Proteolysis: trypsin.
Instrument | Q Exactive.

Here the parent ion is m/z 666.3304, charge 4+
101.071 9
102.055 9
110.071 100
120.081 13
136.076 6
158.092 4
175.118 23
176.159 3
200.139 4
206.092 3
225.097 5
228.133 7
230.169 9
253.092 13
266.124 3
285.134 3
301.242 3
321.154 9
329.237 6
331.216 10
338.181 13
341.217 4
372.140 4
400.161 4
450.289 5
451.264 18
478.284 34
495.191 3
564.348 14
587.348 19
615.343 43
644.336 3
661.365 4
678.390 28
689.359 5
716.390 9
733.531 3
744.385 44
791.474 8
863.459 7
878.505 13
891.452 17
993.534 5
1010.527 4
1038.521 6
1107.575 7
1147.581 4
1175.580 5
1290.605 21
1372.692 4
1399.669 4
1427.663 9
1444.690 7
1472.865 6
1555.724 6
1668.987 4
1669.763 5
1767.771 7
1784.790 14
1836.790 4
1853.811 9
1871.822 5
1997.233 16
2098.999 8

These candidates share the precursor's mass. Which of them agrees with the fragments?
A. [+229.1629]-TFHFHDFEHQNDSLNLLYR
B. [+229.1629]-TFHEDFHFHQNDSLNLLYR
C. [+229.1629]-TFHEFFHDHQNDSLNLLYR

C, [+229.1629]-TFHEFFHDHQNDSLNLLYR. Per candidate, the matched b and y ions number 19 for A, 20 for B and 23 for C.

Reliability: near certain
Interpreted peaks: 101.071 = immonium Q | 102.055 = immonium E | 110.071 = immonium H | 120.081 = immonium F | 136.076 = immonium Y | 158.092 = y1-17 | 175.118 = y1 | 200.139 = int LN-28 | 225.097 = int HD-28 | 228.133 = int LN | 230.169 = whole tag | 253.092 = int HD | 266.124 = int HQ | 285.134 = int FH | 321.154 = y2-17 | 331.216 = b1 | 338.181 = y2 | 341.217 = int LNL | 400.161 = int FHD | 450.289 = a2 | 451.264 = y3 | 478.284 = b2 | 495.191 = int DHQN | 564.348 = y4 | 587.348 = a3 | 615.343 = b3 | 661.365 = y5-17 | 678.390 = y5 | 716.390 = a4 | 744.385 = b4 | 791.474 = y6 | 863.459 = a5 | 878.505 = y7 | 891.452 = b5 | 993.534 = y8 | 1010.527 = a6 | 1038.521 = b6 | 1107.575 = y9 | 1147.581 = a7 | 1175.580 = b7 | 1290.605 = b8 | 1372.692 = y11 | 1399.669 = a9 | 1427.663 = b9 | 1555.724 = b10 | 1669.763 = b11 | 1767.771 = b12-17 | 1784.790 = b12 | 1853.811 = b13-18 | 1871.822 = b13